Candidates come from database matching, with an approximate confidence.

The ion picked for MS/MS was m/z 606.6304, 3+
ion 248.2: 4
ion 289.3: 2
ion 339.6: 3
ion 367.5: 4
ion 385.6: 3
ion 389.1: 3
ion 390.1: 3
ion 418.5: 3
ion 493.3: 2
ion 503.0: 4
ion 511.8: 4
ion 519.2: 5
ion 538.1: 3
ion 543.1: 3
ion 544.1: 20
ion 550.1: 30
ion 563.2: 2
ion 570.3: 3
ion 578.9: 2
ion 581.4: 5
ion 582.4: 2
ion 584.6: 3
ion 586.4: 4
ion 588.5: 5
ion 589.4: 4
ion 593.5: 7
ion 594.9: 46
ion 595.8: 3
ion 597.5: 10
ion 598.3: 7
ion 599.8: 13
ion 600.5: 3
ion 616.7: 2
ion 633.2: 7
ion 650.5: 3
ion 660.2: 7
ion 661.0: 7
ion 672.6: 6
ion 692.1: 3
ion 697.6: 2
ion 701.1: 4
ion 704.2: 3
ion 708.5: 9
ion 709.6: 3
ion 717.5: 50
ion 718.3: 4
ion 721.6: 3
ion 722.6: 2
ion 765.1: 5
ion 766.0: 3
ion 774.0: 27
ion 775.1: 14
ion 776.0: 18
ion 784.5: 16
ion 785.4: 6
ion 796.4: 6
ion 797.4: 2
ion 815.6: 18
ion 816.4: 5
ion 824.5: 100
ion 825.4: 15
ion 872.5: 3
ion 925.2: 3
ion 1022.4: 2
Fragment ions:
- 511.8: b10(2+)
- 519.2: y4
- 544.1: y14-H2O(3+)
- 550.1: y14(3+)
- 581.4: y9(2+)
- 586.4: b6
- 633.2: y5
- 650.5: b12(2+)
- 708.5: y12-H2O(2+)
- 717.5: y12(2+)
- 774.0: y13(2+)
- 796.4: y6
- 797.4: y6 iso1
- 815.6: y14-H2O(2+)
- 824.5: y14(2+)
- 1022.4: b10
Possible peptides:
  GITINSAHVEYNTENR (near certain)
Modified residues: none; Precursor mass error: -0.6 ppm; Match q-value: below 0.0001; Species: Bemisia tabaci; Neutral mass: 1816.869 Da

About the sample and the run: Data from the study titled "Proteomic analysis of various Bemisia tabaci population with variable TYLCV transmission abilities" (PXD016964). Species of origin: Bemisia tabaci. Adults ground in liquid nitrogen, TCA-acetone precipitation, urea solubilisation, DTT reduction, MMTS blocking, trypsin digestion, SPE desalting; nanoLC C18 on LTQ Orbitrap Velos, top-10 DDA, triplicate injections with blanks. Recorded for this sample: material: whole adult insects; medium: cotton seedlings. The proteins underwent trypsin digestion. The mass spectrometer used for acquisition was LTQ Orbitrap Velos. The fragment scans are low resolution (about ±0.5 m/z).